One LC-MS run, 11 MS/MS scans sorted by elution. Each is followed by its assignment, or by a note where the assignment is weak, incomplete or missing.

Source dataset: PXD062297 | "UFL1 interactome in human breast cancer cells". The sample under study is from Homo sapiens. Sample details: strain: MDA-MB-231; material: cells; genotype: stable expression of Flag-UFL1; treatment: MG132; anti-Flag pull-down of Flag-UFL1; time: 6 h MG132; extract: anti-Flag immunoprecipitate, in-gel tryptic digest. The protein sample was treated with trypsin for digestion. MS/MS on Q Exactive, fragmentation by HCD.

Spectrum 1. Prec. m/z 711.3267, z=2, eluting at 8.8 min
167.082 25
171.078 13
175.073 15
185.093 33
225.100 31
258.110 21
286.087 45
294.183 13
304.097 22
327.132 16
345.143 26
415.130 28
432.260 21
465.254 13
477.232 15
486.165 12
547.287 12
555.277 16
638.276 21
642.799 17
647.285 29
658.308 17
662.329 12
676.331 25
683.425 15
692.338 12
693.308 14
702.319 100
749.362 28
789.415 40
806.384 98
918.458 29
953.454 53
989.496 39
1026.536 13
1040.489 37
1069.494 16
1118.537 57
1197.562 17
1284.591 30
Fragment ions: b2 at 225.100 | b11(2+) at 638.276 | y11(2+) at 642.799 | parent-H2O(2+) at 702.319 | y9 at 1069.494 | y10 at 1197.562 | y11 at 1284.591
Putative peptide: HSQYHVDGSLEK and a sodium ion in place of a proton (+21.982 Da), position not fixed by the fragments (30%)

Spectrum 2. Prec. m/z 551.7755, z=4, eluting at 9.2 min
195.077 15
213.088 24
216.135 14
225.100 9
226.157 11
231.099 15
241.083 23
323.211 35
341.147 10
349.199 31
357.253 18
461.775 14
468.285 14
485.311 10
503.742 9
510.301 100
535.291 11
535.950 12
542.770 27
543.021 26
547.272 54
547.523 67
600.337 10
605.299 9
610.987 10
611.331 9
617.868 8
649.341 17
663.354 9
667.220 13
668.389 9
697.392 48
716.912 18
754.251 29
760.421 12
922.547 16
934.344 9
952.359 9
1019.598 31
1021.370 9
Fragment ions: int(PD) at 213.088 | int(SK) at 216.135 | int(HS) at 225.100 | int(KP) at 226.157 | a2 at 231.099 | b2-H2O at 241.083 | int(KPP) at 323.211 | int(PDQ) at 341.147 | y6(2+) at 349.199 | y3 at 357.253 | y8(2+) at 461.775 | y4-NH3 at 468.285 | y4 at 485.311 | y9(2+) at 510.301 | int(PPKPD) at 535.291 | parent-H2O(4+) at 547.272 | parent-NH3(4+) at 547.523 | y5 at 600.337 | y16(3+) at 610.987 | y11(2+) at 617.868 | y17(3+) at 649.341 | int(PPKPDQ) at 663.354 | b5-H2O at 667.220 | y12(2+) at 668.389 | y6 at 697.392 | y13(2+) at 716.912 | b6-H2O at 754.251 | y14(2+) at 760.421 | y8 at 922.547 | b8-H2O at 952.359 | y9 at 1019.598
Putative peptide: EEDC[+71.0371]HSPTSKPPKPDQPLK (70%)

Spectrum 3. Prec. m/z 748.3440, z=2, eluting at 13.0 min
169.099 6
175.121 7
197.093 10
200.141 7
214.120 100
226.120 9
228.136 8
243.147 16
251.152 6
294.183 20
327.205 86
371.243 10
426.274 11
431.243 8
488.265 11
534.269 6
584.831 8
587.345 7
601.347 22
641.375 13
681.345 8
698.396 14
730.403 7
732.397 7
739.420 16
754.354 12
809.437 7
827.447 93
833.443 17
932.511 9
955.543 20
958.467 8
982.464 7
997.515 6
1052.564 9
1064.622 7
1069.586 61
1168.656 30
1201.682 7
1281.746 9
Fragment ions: none made
Putative peptide: no peptide assigned

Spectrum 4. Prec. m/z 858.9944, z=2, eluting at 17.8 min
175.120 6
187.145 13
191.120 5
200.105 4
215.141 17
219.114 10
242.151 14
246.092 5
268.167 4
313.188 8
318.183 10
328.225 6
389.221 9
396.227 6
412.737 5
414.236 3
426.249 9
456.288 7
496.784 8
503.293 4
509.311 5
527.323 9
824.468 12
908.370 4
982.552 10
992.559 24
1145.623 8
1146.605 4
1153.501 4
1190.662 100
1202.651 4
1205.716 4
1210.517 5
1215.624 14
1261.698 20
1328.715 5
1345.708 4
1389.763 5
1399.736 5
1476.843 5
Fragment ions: y1 at 175.120 | a2 at 187.145 | int(QA) at 200.105 | b2 at 215.141 | int(LQ) at 242.151 | int(IPG) at 268.167 | int(LQA) at 313.188 | b3 at 328.225 | y8(2+) at 412.737 | y4 at 426.249 | b4 at 456.288 | y10(2+) at 496.784 | b5-H2O at 509.311 | b5 at 527.323 | y8 at 824.468 | y10 at 992.559 | y12 at 1190.662 | y13 at 1261.698 | y14 at 1389.763
Putative peptide: TILQAPTPAPSTIPGPR (99%)

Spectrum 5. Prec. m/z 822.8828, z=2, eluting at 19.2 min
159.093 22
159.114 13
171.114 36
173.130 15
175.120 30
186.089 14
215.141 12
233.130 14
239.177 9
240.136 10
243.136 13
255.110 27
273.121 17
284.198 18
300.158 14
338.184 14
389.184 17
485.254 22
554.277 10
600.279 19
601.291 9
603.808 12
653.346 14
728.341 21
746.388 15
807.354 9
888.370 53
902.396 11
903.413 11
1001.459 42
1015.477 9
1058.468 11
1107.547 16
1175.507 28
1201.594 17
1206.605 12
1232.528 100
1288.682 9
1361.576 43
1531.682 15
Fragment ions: b2 at 171.114 | y1 at 175.120 | int(LE-CO) at 215.141 | int(LE) at 243.136 | b3 at 284.198 | int(GLE) at 300.158 | y2 at 338.184 | y3 at 485.254 | y4 at 600.279 | y5 at 728.341 | y6 at 888.370 | y7 at 1001.459 | y8 at 1175.507 | y9 at 1232.528 | y10 at 1361.576 | y12 at 1531.682
Putative peptide: IGLEGC[+71.0371]LC[+57.0215]QDFYR (90%)

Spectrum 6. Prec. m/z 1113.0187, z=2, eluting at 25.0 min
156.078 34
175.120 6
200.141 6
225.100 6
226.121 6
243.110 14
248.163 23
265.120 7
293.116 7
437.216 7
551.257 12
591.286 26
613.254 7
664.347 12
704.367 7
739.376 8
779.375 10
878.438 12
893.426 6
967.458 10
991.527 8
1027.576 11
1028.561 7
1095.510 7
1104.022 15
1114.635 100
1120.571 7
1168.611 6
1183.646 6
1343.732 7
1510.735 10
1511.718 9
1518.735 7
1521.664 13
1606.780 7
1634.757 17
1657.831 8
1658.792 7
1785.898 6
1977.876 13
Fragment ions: y2 at 248.163 | a2 at 265.120 | b2 at 293.116 | y5 at 591.286 | y6 at 704.367 | y16(2+) at 893.426 | parent-H2O(2+) at 1104.022 | y13 at 1510.735 | b13 at 1521.664 | b14 at 1634.757 | b17 at 1977.876
Putative peptide: EYFGAFGEIENIELPMDTK and a sodium ion in place of a proton (+21.982 Da), position not fixed by the fragments (40%)

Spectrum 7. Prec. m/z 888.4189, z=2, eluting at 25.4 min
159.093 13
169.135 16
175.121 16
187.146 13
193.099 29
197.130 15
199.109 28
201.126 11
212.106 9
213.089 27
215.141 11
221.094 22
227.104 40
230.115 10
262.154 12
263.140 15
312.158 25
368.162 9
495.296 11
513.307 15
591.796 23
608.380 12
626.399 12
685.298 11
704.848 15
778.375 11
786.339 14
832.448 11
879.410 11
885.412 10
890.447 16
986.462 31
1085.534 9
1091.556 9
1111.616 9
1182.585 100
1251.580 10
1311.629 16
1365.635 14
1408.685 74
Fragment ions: b2 at 213.089 | b3 at 312.158 | b6 at 685.298 | y7 at 832.448 | y9 at 1091.556 | y10 at 1251.580 | y11 at 1365.635
Putative peptide: PDVVNC[+57.0215]MQTDNLELK (85%)

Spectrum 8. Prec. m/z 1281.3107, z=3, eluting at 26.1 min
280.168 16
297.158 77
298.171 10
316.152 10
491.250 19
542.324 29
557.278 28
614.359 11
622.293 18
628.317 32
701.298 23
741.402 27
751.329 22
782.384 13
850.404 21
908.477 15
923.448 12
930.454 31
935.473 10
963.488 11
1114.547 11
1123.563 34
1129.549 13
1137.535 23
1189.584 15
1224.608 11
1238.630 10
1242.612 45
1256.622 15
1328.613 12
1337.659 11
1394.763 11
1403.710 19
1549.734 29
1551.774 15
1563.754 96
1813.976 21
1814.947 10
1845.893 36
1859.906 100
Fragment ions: int(PAQ) at 297.158 | int(SLD) at 316.152 | y5 at 491.250 | b5 at 542.324 | int(PLSMQ) at 557.278 | y6 at 622.293 | int(PLSMQA) at 628.317 | int(PSDC[+57.0215]LQ) at 701.298 | y7 at 751.329 | y14(2+) at 782.384 | y8 at 850.404 | y17(2+) at 930.454 | y9 at 963.488 | b10 at 1114.547 | y10 at 1137.535 | b11-H2O at 1224.608 | b11 at 1242.612 | y12 at 1337.659 | y28-H2O(2+) at 1549.734 | y14 at 1563.754 | y17 at 1859.906
Putative peptide: IISLDPSDC[+57.0215]LQPLSMQALPAQPESLC[+71.0371]IVEMGGTEK (40%)

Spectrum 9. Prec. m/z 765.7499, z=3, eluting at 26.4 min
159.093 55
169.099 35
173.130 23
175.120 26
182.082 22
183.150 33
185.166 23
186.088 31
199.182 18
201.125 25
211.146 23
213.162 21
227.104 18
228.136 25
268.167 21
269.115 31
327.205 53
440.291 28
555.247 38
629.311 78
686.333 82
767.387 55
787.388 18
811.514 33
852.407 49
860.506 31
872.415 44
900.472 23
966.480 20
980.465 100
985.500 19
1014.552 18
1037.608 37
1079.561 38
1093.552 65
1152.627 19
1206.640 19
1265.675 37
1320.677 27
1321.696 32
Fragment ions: immonium W at 159.093 | a2 at 173.130 | b2 at 201.125 | y6 at 629.311 | y7 at 686.333 | b7 at 787.388 | y8 at 872.415 | b8 at 900.472 | y9 at 985.500
Putative peptide: SLLETNEIPSLILWGPPGC[+71.0371]GK (30%)

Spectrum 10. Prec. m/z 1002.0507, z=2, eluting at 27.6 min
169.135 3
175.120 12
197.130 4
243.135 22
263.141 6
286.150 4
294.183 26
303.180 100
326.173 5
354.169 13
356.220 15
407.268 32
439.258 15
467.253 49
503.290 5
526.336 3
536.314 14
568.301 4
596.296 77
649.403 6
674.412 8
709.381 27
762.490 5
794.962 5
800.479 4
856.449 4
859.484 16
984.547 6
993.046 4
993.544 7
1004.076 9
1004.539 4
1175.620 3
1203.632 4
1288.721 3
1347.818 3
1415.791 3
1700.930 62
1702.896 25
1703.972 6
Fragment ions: none made
Putative peptide: no reliable match

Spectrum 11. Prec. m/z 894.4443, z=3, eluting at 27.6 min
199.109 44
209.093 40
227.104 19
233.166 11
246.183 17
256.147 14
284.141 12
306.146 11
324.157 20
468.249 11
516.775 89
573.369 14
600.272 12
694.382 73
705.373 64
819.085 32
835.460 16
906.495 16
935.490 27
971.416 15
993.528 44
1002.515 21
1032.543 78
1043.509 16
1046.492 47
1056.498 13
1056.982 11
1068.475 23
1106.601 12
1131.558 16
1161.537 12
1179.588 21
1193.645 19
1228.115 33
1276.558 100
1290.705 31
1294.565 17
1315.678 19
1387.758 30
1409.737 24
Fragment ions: a2 at 199.109 | b2-H2O at 209.093 | b2 at 227.104 | y2 at 246.183 | b3-H2O at 306.146 | b3 at 324.157 | y5 at 573.369 | int(PPEFE) at 600.272 | y13(2+) at 694.382 | y7 at 835.460 | y8 at 906.495 | y9 at 993.528 | y10 at 1106.601 | y21(2+) at 1179.588 | y11 at 1193.645 | y22(2+) at 1228.115 | b11-H2O at 1276.558 | y12 at 1290.705 | b11 at 1294.565 | y13 at 1387.758
Putative peptide: EPPPEFEFIADPPSISAFDLDVVK and a sodium ion in place of a proton (+21.982 Da), position not fixed by the fragments (40%)